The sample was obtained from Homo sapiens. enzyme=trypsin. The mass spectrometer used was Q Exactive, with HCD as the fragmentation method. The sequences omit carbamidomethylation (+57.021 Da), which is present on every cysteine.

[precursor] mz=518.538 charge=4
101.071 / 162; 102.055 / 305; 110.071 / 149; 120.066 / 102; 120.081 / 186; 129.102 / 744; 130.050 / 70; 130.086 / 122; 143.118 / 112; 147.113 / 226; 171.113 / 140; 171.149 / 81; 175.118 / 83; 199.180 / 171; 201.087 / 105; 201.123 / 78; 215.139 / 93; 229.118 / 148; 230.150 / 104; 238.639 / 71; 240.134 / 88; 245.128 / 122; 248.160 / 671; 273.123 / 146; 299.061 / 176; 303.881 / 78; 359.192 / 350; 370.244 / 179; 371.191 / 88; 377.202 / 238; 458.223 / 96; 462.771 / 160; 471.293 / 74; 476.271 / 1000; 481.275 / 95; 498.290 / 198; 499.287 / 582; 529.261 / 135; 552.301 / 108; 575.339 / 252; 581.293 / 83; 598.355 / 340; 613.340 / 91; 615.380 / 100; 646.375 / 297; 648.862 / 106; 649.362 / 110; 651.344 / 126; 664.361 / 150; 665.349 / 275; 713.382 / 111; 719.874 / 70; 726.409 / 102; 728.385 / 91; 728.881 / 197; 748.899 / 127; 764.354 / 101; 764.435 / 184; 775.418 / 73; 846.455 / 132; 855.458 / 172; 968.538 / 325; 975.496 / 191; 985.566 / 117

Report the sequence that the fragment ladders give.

Precursor (4+) at m/z 518.538: neutral mass 2070.123 Da.

y-ion series, C-terminus onward, starting at 19.018 (water plus a proton):
y1 147.113: +128.095 = K
y2 248.160: +101.047 = T
y3 377.202: +129.042 = E
y4 476.271: +99.069 = V
y5 575.339: +99.068 = V
y6 646.375: +71.036 = A
y7 775.418: +129.043 = E
y8 846.455: +71.037 = A
y9 975.496: +129.041 = E
The last y ion falls 1095.63 short of MH+, which corresponds to a gap of unknown composition

b ions, from the N-terminus, starting at a proton (1.007):
b(n) 370.244: +369.237 = a gap of unknown composition
b(n) 499.287: +129.043 = E
b(n) 598.355: +99.068 = V
b(n) 726.409: +128.054 = Q
b(n) 855.458: +129.049 = E
b(n) 968.538: +113.080 = L/I

Joining the ladders at b 968.538 and y 975.496: 128.10 = K

Result: <gap 369.237>EVQELKEAEAVVETK, incomplete where a mass is shown. L is written for L/I.

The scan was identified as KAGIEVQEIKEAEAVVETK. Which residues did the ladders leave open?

- KAGI: calculated 369.238, observed 369.237
Total: 2070.121 Da calculated, 2070.123 Da from the precursor.

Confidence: 0.99
Identified fragments:
m/z 147.113: y_1
m/z 248.160: y_2
m/z 377.202: y_3
m/z 476.271: y_4
m/z 238.639: y_4++
m/z 575.339: y_5
m/z 646.375: y_6
m/z 775.418: y_7
m/z 846.455: y_8
m/z 975.496: y_9
m/z 552.301: y_10++
m/z 370.244: b_4
m/z 499.287: b_5
m/z 598.355: b_6
m/z 726.409: b_7
m/z 855.458: b_8
m/z 968.538: b_9
m/z 613.340: b_11++
m/z 648.862: b_12++
m/z 713.382: b_13++
m/z 748.899: b_14++
m/z 129.102: y_1-H2O
m/z 130.086: y_1-NH3
m/z 230.150: y_2-H2O
m/z 359.192: y_3-H2O
m/z 664.361: y_12-H2O++
m/z 728.385: y_13-H2O++
m/z 728.881: y_13-NH3++
m/z 240.134: b_3-NH3
m/z 120.081: b_3-H2O++
m/z 481.275: b_5-H2O
m/z 471.293: a_5
m/z 143.118: internal GI-CO
m/z 171.113: internal GI
m/z 201.087: internal EA
m/z 201.123: internal EV-CO
m/z 229.118: internal EV
m/z 371.191: internal QEI
m/z 458.223: internal KEAE
m/z 101.071: imm Q
m/z 102.055: imm E
m/z 649.362: b_12++ M+1